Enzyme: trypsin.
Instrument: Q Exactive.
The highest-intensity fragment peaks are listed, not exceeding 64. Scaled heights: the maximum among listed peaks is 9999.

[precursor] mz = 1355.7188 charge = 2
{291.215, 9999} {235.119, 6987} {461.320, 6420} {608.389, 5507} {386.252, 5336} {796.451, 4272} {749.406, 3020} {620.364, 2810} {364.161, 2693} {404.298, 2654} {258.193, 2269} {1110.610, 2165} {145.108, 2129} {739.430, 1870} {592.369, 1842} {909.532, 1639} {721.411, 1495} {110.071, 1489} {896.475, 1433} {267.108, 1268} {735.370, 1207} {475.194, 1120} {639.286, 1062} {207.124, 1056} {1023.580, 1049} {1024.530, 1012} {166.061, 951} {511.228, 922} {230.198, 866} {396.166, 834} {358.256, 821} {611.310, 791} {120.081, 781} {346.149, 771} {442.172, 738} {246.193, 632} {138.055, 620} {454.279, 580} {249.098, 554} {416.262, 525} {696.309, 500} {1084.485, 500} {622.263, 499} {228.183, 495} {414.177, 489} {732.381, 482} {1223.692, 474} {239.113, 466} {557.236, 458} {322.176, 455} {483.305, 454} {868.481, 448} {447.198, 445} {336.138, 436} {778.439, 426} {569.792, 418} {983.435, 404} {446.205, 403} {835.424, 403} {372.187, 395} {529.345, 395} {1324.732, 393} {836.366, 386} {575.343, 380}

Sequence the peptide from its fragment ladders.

A precursor at m/z 1355.7188 with charge 2+ means a neutral mass of 2709.423 Da.

Reading the y ions from the C-terminus, with water plus a proton (19.018) as the start:
y1 291.215: +272.197 = K(+144.10)
y2 404.298: +113.083 = L/I
y3 461.320: +57.022 = G
y4 608.389: +147.069 = F
y5 739.430: +131.041 = M
y6 796.451: +57.021 = G
y7 909.532: +113.081 = L/I
y8 1023.580: +114.048 = N
y9 1110.610: +87.030 = S
y10 1223.692: +113.082 = L/I
y11 1324.732: +101.040 = T
Delta (MH+ - last y): 1385.70 = a stretch of undetermined residues

Reading from the N-terminal end, the b series starts at a proton (1.007):
b1 258.193: +257.186 = L/I with the terminal +144.10
b2 386.252: +128.059 = Q
b3 483.305: +97.053 = P
b4 620.364: +137.059 = H
b5 749.406: +129.042 = E
b6 896.475: +147.069 = F
b7 1024.530: +128.055 = Q

Between the cleavages of b 1024.530 and y 1324.732, by the precursor mass: 362.18 = a stretch of undetermined residues

From these steps alone: [iTRAQ4plex]-LQPHEFQ<362.18>TLSNLGMFGLK[iTRAQ4plex]. I and L are not distinguished.

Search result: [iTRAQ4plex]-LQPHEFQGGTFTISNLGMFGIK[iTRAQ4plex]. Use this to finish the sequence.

362.18: GGTF, 362.159 by calculation
Whole peptide: calculated 2709.419 Da, measured 2709.423.

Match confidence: 99%
Peak annotations: 291.215 y1 | 235.119 internal PH | 461.320 y3 | 608.389 y4 | 386.252 b2 | 796.451 y6 | 749.406 b5 | 620.364 b4 | 364.161 internal PHE | 404.298 y2 | 258.193 b1 | 1110.610 y9 | 145.108 cleaved tag | 739.430 y5 | 592.369 a4 | 909.532 y7 | 721.411 a5 | 110.071 immonium H | 896.475 b6 | 267.108 internal HE | 735.370 b12-H2O++ | 639.286 internal PHEFQ | 207.124 internal PH-CO | 1023.580 y8 | 1024.530 b7 | 511.228 internal PHEF | 230.198 a1 | 396.166 internal HEF-H2O | 358.256 a2 | 120.081 immonium F | 346.149 internal PHE-H2O | 249.098 internal HE-H2O | 696.309 internal PHEFQG | 414.177 internal HEF | 732.381 b5-NH3 | 1223.692 y10 | 239.113 internal HE-CO | 483.305 b3 | 868.481 a6 | 336.138 internal GMF | 835.424 b14-H2O++ | 372.187 internal SNLG | 1324.732 y11